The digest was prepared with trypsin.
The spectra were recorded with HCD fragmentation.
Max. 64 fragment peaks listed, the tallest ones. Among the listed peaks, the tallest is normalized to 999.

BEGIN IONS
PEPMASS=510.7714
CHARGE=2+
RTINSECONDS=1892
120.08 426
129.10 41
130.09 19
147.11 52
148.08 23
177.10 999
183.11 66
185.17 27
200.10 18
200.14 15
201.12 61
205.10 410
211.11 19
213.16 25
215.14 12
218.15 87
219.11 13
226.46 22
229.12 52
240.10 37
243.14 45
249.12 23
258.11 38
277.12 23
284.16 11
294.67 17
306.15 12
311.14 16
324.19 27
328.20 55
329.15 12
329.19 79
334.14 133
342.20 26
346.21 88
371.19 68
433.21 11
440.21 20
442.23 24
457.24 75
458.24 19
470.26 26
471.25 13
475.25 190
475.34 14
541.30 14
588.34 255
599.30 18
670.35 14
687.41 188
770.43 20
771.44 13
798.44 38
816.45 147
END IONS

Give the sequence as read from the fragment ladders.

A neutral mass of 1019.528 Da follows from the precursor at m/z 510.7714 with charge 2+.

The y ladder begins at 19.018 (water plus a proton) and is read from the C-terminus:
y1 147.11: +128.09 = K
y2 218.15: +71.04 = A
y3 346.21: +128.06 = Q
y4 475.25: +129.04 = E
y5 588.34: +113.09 = L/I
y6 687.41: +99.07 = V
y7 816.45: +129.04 = E
From the last y ion to the intact peptide (MH+): 204.09 = a mass that would fit F + G

b ions in order from the N-terminus, measured from a proton (1.007):
b2 205.10: +204.09 = a mass that would fit F + G
b3 334.14: +129.04 = E
b4 433.21: +99.07 = V

So far the sequence reads [gap 204.09]EVLEQAK, with masses in place of the unread parts. L is written for L/I.

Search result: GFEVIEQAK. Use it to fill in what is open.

204.09 Da is GF, whose residues add up to 204.090.
The whole peptide comes to 1019.529 Da, against 1019.528 measured.

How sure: very high
Interpreted peaks:
ion	m/z
y1 +K	147.11
y2 +A	218.15
y3 +Q	346.21
y4 +E	475.25
y5 +I	588.34
y5++	294.67
y6 +V	687.41
y7 +E	816.45
b2 +GF	205.10
b3 +E	334.14
b4 +V	433.21
y1-H2O	129.10
y1-NH3	130.09
y2-H2O	200.14
y2-NH3	201.12
y3-H2O	328.20
y3-NH3	329.19
y4-H2O	457.24
y7-H2O	798.44
a2	177.10
a3	306.15
internal VI-CO	185.17
internal QA	200.10
internal EV-H2O	211.11
internal VI	213.16
internal IE-CO	215.14
internal EV	229.12
internal EQ-H2O	240.10
internal IE	243.14
internal FE-CO	249.12
internal EQ	258.11
internal FE	277.12
internal EQA-H2O	311.14
internal EVI-H2O	324.19
internal EQA	329.15
internal EVI	342.20
internal IEQ	371.19
internal IEQA	442.23
internal VIEQ	470.26
internal EVIE	471.25
immonium F	120.08